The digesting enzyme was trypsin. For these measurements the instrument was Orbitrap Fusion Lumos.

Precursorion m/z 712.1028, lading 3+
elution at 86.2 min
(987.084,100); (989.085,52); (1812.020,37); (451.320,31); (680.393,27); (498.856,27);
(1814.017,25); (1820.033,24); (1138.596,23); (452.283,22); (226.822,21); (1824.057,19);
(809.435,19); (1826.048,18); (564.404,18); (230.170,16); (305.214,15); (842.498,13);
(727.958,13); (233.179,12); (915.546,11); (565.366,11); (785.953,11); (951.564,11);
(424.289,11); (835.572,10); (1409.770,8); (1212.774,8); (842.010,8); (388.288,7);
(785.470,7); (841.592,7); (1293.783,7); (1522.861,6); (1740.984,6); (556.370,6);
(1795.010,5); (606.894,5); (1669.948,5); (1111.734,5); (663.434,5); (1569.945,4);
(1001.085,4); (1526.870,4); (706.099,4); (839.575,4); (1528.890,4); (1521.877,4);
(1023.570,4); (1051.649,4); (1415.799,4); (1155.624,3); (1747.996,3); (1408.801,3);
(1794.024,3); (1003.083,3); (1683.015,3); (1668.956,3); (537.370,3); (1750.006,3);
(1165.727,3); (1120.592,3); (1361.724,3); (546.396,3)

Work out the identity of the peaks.
451.320 y1 | 680.393 b3 | 498.856 y3++ | 1138.596 b7 | 452.283 b1 | 809.435 b4 | 564.404 y2 | 305.214 tag ion | 842.498 b9++ | 727.958 y7++ | 565.366 b2 | 785.953 b8++ | 424.289 a1 | 1212.774 y5 | 842.010 y9++ | 785.470 y8++ | 556.370 y4++ | 606.894 y5++ | 1111.734 y4 | 663.434 y6++ | 1569.945 y8 | 706.099 precursor-H2O+++ | 1023.570 b6 | 1683.015 y9 | 537.370 a2 | 1120.592 b7-H2O | 546.396 y2-H2O

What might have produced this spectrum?
(tmtpro)-FIDELTDK(tmtpro)LK(tmtpro) (confidence 99%)

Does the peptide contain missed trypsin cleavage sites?
The sequence shows 1: after K8.